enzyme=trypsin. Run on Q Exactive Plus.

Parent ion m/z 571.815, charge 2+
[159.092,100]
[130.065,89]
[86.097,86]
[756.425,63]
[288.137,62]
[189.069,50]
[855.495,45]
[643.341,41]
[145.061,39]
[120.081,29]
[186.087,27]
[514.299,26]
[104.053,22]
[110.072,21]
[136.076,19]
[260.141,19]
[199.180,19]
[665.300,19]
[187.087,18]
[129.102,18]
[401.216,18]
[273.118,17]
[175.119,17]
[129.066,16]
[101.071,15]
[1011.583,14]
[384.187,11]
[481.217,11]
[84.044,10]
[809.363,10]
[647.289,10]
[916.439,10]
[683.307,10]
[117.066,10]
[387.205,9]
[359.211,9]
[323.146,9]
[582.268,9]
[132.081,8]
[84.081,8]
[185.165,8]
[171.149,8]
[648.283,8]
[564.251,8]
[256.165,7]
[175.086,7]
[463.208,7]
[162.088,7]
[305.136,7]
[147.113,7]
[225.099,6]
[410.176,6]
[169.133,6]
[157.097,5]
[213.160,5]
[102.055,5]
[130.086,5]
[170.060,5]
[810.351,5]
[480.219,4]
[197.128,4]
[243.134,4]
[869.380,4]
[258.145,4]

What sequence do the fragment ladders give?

The precursor's neutral mass is 1141.615 Da, given m/z 571.815 and charge 2+.

y ladder, starting at 19.018 for water plus a proton, read from the C-terminus:
y1 175.119: +156.101 = R
y3 401.216: +226.097 = perhaps E + P (order unknown)
y4 514.299: +113.083 = L/I
y5 643.341: +129.042 = E
y6 756.425: +113.084 = L/I
y7 855.495: +99.070 = V
y 1011.583: +156.088 = perhaps R, or G + V (order unknown)
The whole peptide (MH+) lies 131.04 above the last y ion, matching M

b ladder as read from the N-terminus, with a proton (1.007) as the base:
b2 189.069: +188.062 = perhaps G + M, or S + T (order unknown)
b3 288.137: +99.068 = V
b4 387.205: +99.068 = V

The complement of y 1011.583 lies 57.02 from b 189.069: G

Partial sequence: MGVVLEL<gap 226.097>R. I and L are not distinguished.

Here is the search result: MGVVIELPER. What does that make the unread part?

226.097 = PE (calculated 226.095)
Calculated mass 1141.617 Da; observed 1141.615 Da.

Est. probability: 0.99
Annotation:
m/z 86.097: imm L/I
m/z 756.425: y6
m/z 288.137: b3
m/z 189.069: b2
m/z 855.495: y7
m/z 643.341: y5
m/z 514.299: y4
m/z 104.053: imm M
m/z 260.141: a3
m/z 129.102: GV-CO internal
m/z 401.216: y3
m/z 175.119: y1
m/z 1011.583: y9
m/z 384.187: y3-NH3
m/z 84.044: imm E-H2O
m/z 387.205: b4
m/z 359.211: a4
m/z 185.165: VI-CO internal
m/z 256.165: GVV internal
m/z 157.097: GV internal
m/z 213.160: VI internal
m/z 102.055: imm E
m/z 243.134: IE internal